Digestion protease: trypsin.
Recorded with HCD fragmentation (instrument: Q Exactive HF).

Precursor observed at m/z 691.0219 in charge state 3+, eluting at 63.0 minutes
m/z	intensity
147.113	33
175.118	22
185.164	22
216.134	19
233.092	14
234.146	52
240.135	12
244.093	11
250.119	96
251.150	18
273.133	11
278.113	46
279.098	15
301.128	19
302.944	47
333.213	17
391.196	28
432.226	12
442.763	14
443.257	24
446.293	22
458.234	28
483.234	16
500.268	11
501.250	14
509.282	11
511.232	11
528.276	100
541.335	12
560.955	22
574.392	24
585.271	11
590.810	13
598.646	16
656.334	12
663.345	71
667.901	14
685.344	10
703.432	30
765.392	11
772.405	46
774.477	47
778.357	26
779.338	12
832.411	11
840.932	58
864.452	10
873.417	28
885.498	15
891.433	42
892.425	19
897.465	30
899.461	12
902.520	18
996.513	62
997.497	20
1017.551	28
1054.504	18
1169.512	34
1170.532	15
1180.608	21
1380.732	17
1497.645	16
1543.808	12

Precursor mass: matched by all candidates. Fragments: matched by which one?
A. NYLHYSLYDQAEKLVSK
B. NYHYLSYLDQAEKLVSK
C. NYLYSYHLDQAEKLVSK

NYLHYSLYDQAEKLVSK, option A.

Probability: 99%
Explained peaks: y1 (147.11); y2-H2O (216.13); y2 (234.15); DQ internal (244.09); a2 (250.12); LH internal (251.15); HY-CO internal (273.13); b2 (278.11); YD internal (279.10); HY internal (301.13); y3 (333.21); b3 (391.20); y8-H2O^2 (442.76); y8-NH3^2 (443.26); y4 (446.29); y9-H2O^2 (500.27); y9^2 (509.28); b4-NH3 (511.23); y14^3 (560.96); y5 (574.39); b9^2 (585.27); y10^2 (590.81); precursor-NH3^3 (685.34); y6 (703.43); y13^2 (772.41); y7 (774.48); b6 (778.36); y14-NH3^2 (832.41); y14^2 (840.93); b7-H2O (873.42); y8-NH3 (885.50); b7 (891.43); y15^2 (897.47); y8 (902.52); y9 (1017.55); b8 (1054.50); b9 (1169.51); y10 (1180.61); y12 (1380.73); b12 (1497.65); y13 (1543.81)